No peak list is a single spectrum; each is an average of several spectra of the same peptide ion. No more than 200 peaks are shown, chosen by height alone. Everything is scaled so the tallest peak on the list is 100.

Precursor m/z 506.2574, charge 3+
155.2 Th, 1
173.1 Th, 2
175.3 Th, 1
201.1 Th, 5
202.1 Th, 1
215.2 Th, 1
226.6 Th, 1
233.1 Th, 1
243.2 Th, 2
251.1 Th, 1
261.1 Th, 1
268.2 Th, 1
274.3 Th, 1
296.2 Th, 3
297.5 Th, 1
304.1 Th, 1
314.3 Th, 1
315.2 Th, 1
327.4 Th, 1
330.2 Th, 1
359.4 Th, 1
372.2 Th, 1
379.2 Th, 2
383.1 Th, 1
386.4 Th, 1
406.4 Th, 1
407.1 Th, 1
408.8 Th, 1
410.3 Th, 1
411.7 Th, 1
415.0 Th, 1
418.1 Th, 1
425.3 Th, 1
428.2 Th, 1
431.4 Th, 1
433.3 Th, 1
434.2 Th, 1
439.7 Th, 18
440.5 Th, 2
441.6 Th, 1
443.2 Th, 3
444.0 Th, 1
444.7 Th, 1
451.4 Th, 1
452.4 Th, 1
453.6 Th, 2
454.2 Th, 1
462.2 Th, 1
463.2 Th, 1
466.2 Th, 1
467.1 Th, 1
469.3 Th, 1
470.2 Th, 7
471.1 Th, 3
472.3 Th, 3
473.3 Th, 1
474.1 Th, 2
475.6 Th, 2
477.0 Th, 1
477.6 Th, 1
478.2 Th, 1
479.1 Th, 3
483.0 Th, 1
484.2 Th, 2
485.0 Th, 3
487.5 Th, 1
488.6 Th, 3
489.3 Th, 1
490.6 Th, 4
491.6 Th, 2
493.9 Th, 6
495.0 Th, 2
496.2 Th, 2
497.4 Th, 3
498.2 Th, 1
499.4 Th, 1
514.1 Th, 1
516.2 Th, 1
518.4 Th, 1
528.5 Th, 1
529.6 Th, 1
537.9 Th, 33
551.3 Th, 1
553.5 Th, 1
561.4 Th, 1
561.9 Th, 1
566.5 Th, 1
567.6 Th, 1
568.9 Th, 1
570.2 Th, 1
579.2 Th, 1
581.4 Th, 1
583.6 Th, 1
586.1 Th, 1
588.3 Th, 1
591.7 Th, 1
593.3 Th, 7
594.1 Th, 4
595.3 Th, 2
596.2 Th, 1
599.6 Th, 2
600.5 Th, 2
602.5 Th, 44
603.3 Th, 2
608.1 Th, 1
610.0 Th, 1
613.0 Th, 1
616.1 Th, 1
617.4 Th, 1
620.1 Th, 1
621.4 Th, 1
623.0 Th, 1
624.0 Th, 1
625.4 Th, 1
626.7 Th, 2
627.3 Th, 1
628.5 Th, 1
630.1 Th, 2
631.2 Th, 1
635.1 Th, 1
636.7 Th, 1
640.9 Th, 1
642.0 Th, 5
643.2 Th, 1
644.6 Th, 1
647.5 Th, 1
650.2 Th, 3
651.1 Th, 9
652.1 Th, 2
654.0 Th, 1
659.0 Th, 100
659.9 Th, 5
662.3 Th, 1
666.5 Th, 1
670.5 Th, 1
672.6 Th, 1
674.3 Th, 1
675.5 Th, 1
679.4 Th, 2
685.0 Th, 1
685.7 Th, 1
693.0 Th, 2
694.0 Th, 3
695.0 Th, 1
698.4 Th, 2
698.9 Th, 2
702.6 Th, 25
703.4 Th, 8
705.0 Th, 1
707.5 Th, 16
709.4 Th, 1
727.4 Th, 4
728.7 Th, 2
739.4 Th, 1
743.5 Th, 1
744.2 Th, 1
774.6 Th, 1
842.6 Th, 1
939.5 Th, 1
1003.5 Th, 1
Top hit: LSLEAPYINHGM(+15.99)R (confidence 99%)
Mods: oxidation on M12
Calculated monoisotopic mass: 1515.7504 Da
Matched intensity: 52%
Backbone bonds with an ion: 5 of 12
Source protein: L-type lectin-like domain-containing protein C126.08c (SPCC126.08c, O94401)
Order not fixed by the main ion series: A5-I8, N9-R13
What each peak is: y5 (630.1), y9 2+ (537.9), y10 2+ (602.5), y11 2+ (659.0), y11 3+ (439.7), y12 2+ (702.6), b2 (201.1), b4 (443.2), b3-H2O (296.2), a2 (173.1), y5 isotope (631.2)

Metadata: Organism(s): Schizosaccharomyces pombe. The fragments were produced by CID. Expect fragment mass errors of up to 0.5 m/z.